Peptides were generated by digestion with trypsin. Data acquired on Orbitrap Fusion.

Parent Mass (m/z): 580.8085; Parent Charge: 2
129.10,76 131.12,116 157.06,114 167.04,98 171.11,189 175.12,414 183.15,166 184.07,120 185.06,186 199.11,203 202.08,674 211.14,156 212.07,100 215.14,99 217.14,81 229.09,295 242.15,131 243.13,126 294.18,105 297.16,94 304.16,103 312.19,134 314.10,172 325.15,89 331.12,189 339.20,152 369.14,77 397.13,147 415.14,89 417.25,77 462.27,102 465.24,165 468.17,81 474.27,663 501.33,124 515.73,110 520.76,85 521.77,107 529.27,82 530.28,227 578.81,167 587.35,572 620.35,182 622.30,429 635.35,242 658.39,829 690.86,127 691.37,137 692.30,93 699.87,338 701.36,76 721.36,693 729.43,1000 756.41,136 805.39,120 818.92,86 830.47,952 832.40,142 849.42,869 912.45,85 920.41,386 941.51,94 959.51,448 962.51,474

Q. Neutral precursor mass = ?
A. The m/z less the proton mass (1.00728), all multiplied by 2, is 1159.602 Da.

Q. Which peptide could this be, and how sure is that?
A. TPLQVC(cam)TSVR
Match confidence: 99%

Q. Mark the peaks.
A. y1 at 175.12; y4 at 462.27; y5 at 622.30; y6 at 721.36; y7 at 849.42; y8 at 962.51; y9^2+ at 530.28; b2 at 199.11; b3 at 312.19; y7-NH3 at 832.40; y9-NH3^2+ at 521.77; b3-H2O at 294.18; a2 at 171.11; PLQ internal at 339.20

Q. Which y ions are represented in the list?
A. y1, y4, y5, y6, y7, y8 and y9.

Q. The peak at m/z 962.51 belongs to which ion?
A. The ion y8 accounts for m/z 962.51: the last 8 residues (LQVCTSVR), charge 1+.